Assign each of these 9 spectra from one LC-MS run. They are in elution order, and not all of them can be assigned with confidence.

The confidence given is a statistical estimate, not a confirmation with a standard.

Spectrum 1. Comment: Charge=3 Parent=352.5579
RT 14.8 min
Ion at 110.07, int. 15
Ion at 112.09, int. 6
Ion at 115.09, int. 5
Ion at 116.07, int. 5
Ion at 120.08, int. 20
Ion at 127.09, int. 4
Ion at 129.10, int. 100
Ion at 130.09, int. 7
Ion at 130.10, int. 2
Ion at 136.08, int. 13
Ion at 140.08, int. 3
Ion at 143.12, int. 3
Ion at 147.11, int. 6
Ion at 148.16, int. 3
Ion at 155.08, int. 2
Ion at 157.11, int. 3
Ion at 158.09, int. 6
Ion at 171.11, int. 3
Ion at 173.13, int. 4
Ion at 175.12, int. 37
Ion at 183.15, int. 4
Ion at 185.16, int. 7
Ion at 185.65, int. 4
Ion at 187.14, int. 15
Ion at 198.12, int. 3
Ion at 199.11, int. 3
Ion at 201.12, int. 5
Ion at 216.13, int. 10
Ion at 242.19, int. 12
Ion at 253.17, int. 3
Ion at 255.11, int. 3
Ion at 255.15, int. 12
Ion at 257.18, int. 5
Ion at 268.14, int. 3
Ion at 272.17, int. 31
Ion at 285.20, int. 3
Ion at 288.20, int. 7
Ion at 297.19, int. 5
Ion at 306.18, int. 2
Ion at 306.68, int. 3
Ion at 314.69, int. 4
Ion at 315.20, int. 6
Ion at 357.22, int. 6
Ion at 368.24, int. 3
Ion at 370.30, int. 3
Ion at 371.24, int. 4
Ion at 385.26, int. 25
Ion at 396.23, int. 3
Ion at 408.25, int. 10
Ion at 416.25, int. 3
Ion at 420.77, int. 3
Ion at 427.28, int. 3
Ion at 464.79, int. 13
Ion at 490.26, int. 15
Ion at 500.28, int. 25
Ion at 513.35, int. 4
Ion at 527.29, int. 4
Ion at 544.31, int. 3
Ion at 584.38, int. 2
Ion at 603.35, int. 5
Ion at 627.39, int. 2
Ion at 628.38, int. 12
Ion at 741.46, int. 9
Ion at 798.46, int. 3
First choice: SKVLKDLPR [very high]
Ions assigned:
175.12	y1
272.17	y2
385.26	y3
500.28	y4
628.38	y5
255.15	y2-NH3
216.13	b2
741.46	y6
158.09	y1-NH3
315.20	b3
112.09	R-NH3 immonium
297.19	b3-H2O
314.69	y5++
371.24	y6++
199.11	b2-NH3
157.11	y1-H2O
198.12	b2-H2O
420.77	y7++
306.18	y5-NH3++

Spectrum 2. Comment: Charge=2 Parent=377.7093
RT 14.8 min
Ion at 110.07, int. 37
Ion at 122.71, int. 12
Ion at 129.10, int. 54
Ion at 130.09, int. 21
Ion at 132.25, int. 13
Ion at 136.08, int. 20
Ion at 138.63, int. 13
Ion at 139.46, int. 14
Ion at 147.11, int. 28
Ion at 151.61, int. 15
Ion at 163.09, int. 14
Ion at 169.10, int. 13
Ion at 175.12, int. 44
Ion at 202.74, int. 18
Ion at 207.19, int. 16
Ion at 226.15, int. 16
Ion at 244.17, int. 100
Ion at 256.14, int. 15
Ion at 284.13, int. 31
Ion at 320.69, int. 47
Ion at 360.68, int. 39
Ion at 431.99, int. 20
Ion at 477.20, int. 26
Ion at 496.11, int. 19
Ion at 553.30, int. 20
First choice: none found

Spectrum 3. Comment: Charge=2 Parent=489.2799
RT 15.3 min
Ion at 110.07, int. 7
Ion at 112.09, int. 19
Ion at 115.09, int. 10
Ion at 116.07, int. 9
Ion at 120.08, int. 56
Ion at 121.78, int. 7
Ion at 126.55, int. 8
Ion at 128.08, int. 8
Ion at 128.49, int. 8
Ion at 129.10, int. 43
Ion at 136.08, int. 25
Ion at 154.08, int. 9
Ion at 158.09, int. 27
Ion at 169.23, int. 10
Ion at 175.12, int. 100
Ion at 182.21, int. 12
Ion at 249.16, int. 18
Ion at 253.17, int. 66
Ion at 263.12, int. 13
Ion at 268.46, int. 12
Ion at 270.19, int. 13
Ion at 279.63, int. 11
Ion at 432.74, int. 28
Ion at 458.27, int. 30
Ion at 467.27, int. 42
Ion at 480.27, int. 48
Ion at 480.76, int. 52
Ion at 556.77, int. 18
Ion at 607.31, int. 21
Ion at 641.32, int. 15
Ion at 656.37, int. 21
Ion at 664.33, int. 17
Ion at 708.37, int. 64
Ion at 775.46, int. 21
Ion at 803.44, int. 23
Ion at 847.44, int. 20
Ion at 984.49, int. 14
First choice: IRTSPTFR [high]
Ions assigned:
175.12	y1
253.17	b2-NH3
708.37	y6
120.08	F immonium
480.76	parent-NH3++
480.27	parent-H2O++
458.27	b4
432.74	y7++
158.09	y1-NH3
803.44	b7
656.37	b6
607.31	y5
847.44	y7-NH3
112.09	R-NH3 immonium
270.19	b2

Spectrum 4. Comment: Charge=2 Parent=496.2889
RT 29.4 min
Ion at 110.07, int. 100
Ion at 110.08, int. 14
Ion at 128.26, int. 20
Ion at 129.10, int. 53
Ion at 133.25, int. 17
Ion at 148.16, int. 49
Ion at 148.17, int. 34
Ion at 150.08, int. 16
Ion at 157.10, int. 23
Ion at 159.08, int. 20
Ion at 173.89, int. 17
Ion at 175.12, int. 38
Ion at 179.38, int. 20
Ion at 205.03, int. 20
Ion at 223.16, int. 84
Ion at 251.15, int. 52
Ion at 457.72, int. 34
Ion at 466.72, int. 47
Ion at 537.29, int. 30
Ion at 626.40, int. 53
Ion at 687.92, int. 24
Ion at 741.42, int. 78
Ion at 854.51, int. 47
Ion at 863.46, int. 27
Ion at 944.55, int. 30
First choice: HLDQIIPR [high]
Ions assigned:
110.07	H immonium
223.16	a2
741.42	y6
626.40	y5
251.15	b2
854.51	y7
175.12	y1

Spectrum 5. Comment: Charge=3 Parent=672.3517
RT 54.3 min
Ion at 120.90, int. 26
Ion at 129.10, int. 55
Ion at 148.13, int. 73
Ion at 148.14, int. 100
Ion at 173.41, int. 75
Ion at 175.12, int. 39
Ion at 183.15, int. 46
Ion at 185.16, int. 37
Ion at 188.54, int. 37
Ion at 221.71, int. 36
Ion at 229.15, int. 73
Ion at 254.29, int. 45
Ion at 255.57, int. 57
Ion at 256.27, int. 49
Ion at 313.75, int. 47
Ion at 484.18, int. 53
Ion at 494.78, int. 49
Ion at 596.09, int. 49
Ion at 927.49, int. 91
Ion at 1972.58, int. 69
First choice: not identified

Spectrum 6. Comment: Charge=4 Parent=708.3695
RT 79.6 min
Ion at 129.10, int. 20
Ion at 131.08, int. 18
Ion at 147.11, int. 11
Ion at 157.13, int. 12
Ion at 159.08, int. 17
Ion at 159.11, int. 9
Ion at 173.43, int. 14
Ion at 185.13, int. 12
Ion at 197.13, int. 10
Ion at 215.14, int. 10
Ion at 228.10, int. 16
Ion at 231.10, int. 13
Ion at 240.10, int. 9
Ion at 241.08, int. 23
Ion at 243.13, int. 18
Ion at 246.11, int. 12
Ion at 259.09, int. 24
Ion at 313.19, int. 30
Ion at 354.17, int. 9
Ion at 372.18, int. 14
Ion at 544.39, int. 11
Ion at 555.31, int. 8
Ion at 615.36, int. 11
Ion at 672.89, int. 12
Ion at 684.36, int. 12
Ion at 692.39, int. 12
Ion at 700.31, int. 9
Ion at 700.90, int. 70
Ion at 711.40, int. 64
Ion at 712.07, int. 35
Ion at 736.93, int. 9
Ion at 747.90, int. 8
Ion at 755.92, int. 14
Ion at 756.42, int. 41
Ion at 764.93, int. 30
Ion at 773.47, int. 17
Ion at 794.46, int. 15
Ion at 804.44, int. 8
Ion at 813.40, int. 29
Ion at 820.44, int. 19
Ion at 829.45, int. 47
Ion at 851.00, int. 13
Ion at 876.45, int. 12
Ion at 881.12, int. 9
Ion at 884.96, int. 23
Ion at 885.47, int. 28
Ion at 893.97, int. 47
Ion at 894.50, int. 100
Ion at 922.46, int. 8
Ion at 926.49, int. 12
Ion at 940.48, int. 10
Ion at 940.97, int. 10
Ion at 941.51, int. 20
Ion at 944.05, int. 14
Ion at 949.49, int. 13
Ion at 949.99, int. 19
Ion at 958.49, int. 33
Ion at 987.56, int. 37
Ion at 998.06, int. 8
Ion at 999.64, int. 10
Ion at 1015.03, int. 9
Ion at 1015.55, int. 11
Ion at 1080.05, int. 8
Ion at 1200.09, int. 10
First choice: unassigned

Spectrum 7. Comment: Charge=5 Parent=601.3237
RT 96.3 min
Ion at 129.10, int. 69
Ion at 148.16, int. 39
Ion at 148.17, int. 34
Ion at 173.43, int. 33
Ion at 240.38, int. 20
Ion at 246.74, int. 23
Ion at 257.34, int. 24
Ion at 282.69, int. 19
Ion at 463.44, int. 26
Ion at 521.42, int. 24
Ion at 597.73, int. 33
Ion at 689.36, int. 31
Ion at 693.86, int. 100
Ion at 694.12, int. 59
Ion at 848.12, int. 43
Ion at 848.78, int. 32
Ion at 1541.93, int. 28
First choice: no peptide assigned

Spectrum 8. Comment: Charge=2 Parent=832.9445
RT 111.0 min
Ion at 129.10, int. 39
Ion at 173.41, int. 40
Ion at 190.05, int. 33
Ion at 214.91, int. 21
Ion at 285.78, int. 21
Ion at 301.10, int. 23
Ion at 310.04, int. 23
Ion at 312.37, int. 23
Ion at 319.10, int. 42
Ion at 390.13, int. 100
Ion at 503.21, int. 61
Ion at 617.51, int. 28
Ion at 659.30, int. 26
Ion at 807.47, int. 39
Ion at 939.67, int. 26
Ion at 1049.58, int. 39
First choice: [Acetyl]-M[Oxidation]EALILEPSLYTVK [high]
Ions assigned:
390.13	b3
503.21	b4
319.10	b2
807.47	y7
129.10	y1-H2O
1049.58	y9
190.05	b1

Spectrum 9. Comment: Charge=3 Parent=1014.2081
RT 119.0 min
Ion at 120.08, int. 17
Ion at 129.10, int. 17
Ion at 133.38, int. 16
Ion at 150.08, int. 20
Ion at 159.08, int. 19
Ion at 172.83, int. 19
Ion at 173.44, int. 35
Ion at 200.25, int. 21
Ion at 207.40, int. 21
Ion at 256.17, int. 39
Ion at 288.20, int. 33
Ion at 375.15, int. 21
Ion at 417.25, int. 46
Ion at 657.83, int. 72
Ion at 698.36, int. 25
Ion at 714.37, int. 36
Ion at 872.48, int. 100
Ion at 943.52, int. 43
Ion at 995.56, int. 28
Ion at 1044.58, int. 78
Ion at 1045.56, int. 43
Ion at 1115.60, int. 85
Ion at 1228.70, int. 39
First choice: AAIISAEGDSKAAELIANSLATAGDGLIELR [high]
Ions assigned:
872.48	y8
1115.60	y11
1044.58	y10
657.83	b14++
417.25	y3
943.52	y9
256.17	b3
1228.70	y12
714.37	b15++
288.20	y2
159.08	int SA

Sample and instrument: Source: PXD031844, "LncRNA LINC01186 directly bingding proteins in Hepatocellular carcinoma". Origin (species): Homo sapiens. The study asks which proteins bind the long noncoding RNA LINC01186 (SALIS), which promotes hepatocellular carcinoma. In vitro-transcribed full-length LINC01186 RNA and a control EGFP RNA were used to pull down proteins from HepG2 cell lysate, and the bound proteins were identified by LC-MS/MS. RNA pulldown from HepG2 lysate with biotinylated LINC01186 or EGFP RNA; SDS-PAGE, Coomassie staining, in-gel trypsin digestion, ZipTip C18 cleanup; LC-MS/MS on Orbitrap Fusion; Proteome Discoverer 2.1 search. Experimental condition: strain: HepG2; material: cell lysate; extract: RNA pulldown, in-gel tryptic digest. Peptides were generated by digestion with trypsin. Spectra were recorded on Orbitrap Fusion using HCD fragmentation.